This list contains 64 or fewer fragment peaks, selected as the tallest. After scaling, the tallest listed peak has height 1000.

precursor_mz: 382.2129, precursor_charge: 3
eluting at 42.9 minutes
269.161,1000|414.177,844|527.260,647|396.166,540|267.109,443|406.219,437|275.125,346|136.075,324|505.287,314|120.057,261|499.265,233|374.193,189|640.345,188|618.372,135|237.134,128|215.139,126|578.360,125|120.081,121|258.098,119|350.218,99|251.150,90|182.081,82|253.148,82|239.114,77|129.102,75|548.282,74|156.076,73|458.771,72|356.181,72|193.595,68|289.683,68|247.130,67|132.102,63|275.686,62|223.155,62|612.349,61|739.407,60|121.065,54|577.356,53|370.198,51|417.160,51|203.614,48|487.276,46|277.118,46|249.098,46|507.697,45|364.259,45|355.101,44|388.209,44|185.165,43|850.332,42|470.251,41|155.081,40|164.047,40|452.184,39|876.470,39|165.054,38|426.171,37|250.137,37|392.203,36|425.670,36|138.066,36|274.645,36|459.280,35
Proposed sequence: HEFLLVHHL, confident
Mods: none | Explained intensity: 72% | Source protein: Protein ELYS (AHCTF1, Q8WYP5)
Explained peaks: 120.081 [imm(F)], 132.102 [y1], 203.614 [y3^2], 237.134 [int. VH], 239.114 [a2], 247.130 [int. HH-28], 249.098 [b2-18], 251.150 [y2-18], 253.148 [y4^2], 267.109 [b2], 269.161 [y2], 275.125 [int. HH], 277.118 [int. EF], 350.218 [int. LVH], 374.193 [int. VHH], 388.209 [y3-18], 396.166 [b3-18], 406.219 [y3], 414.177 [b3], 487.276 [y4-18], 499.265 [a4], 505.287 [y4], 527.260 [b4], 612.349 [a5], 618.372 [y5], 640.345 [b5], 739.407 [b6], 876.470 [b7]

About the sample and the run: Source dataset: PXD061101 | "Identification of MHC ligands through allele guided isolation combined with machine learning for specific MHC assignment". Sample species: Homo sapiens. Experimental condition: strain: LP-1; material: cell line MHC class I immunopeptides; extract: sequential acetonitrile elution (mix). These are peptides measured without any protease digest. Precursors were fragmented using HCD; instrument: Q Exactive.